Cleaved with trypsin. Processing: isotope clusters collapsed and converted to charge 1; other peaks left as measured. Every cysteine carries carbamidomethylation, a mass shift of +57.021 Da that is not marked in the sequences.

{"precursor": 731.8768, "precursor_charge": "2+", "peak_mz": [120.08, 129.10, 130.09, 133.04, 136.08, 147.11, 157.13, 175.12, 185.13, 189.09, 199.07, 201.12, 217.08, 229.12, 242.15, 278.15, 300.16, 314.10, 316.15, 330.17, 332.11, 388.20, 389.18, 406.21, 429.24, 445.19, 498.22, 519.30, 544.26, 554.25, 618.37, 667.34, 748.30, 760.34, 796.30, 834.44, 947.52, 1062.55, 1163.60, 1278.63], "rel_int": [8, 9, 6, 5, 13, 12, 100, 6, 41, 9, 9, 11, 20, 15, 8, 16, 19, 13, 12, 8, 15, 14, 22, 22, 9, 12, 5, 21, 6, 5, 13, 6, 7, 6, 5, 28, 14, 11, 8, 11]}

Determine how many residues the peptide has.
It contains 13 residues.

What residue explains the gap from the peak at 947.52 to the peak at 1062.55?
With a residue mass of 115.03, aspartate (D) matches the gap of 115.03.

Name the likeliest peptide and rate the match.
ALDTDLTDVIQMK
Certainty: 0.99

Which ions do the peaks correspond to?
ion	m/z
y1	147.11
y2	278.15
y3	406.21
y4	519.30
y5	618.37
y7	834.44
y8	947.52
y9	1062.55
y10	1163.60
y11	1278.63
b2	185.13
b3	300.16
y1-18	129.10
y1-17	130.09
y3-18	388.20
y3-17	389.18
b5-18	498.22
a2	157.13
int. DT-28	189.09
int. DT-18	199.07
int. LD-28	201.12
int. DT	217.08
int. LD	229.12
int. IQ	242.15
int. DTD-18	314.10
int. TDV	316.15
int. LDT	330.17
int. DTD	332.11
int. LTDV	429.24
int. LDTD	445.19

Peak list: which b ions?
b2 and b3.

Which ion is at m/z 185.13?
m/z 185.13 is identified as b2, representing the first 2 residues (AL), charge 1+.

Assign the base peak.
Identity of m/z 157.13: a2 - the first 2 residues (AL), charge 1+, minus CO.

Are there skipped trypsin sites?
Missed cleavages: none.